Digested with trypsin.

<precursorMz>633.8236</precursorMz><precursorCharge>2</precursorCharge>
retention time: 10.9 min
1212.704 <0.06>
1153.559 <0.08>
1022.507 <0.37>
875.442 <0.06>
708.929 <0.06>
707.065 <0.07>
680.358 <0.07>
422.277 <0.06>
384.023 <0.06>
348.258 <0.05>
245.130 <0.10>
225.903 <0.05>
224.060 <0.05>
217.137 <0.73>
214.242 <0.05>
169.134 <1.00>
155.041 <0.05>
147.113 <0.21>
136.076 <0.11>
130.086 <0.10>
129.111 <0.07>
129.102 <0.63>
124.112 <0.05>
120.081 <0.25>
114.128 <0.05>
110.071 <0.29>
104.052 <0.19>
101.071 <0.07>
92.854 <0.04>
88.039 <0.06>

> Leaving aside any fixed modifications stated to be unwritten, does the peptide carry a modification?
The answer is no.

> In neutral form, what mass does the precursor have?
First m/z − 1.00728, then × 2: 1265.633 Da.

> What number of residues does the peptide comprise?
Peptide length = 10 residues.

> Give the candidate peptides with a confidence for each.
LMDNLEEFKK [high, 99%]

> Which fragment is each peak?
147.113 y1, 422.277 y3, 680.358 y5, 1022.507 y8, 1153.559 y9, 245.130 b2, 129.102 y1-H2O, 130.086 y1-NH3, 217.137 a2, 88.039 imm(D), 104.052 imm(M), 120.081 imm(F)